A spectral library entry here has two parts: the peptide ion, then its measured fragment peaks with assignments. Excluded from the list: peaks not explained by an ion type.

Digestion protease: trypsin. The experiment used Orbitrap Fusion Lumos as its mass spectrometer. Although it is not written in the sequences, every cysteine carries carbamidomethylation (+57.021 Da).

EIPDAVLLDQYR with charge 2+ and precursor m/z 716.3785
136.075[143] imm. Y
175.119[121] y1+
215.139[339] a2+
284.125[526] PDA internal
383.191[183] PDAV internal
466.242[277] y3+
496.276[65] PDAVL internal
581.269[208] y4+
694.353[460] y5+
807.437[999] y6+
906.506[342] y7+
977.541[467] y8+
1092.570[449] y9+
1189.622[560] y10+
Match probability: 99%

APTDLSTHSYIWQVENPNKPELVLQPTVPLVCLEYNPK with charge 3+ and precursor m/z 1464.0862
211.144[69] PL internal
212.103[103] NP internal
226.155[65] y2-H2O+
227.102[95] PE internal
244.166[209] y2+
274.122[62] CL internal
310.213[101] VPL internal
314.135[106] PTD internal
358.210[114] y3+
403.167[85] CLE internal
411.261[65] TVPL internal
439.256[156] PELV internal
521.276[108] y4+
552.339[82] PELVL internal
607.388[62] PTVPLV internal
650.317[161] y5+
712.372[228] PLVCLE internal
795.399[95] a8+
805.386[66] b8-H2O+
823.397[164] b8+
892.414[63] b9-H2O+
910.432[240] b9+
923.436[188] y7+
1022.513[109] y8+
1055.489[190] b10-H2O+
1073.496[282] b10+
1186.581[828] b11+
1215.623[67] y10-NH3+
1232.640[946] y10+
1331.698[79] y11+
1372.666[157] b12+
1500.730[212] b13+
1529.811[999] y13+
1599.805[79] b14+
1600.795[145] b14+ isotope
1640.859[98] y14-NH3+
1657.847[69] y14+
1658.860[87] y14+ isotope
1728.832[175] b15+
1842.863[240] b16+
Match probability: 99%

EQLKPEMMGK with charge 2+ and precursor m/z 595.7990
129.102[513] y1-H2O+
130.086[87] y1-NH3+
147.113[148] y1+
187.108[51] y2-NH3+
204.134[284] y2+
240.098[197] b2-H2O+
241.082[51] b2-NH3+
258.109[280] b2+
335.175[154] y3+
353.183[65] b3-H2O+
358.144[241] PEM internal
466.216[161] y4+
489.185[91] PEMM internal
692.312[999] y6+
802.398[48] y7-H2O+
820.405[332] y7+
933.488[230] y8+
1190.591[311] prec+
Match probability: 99%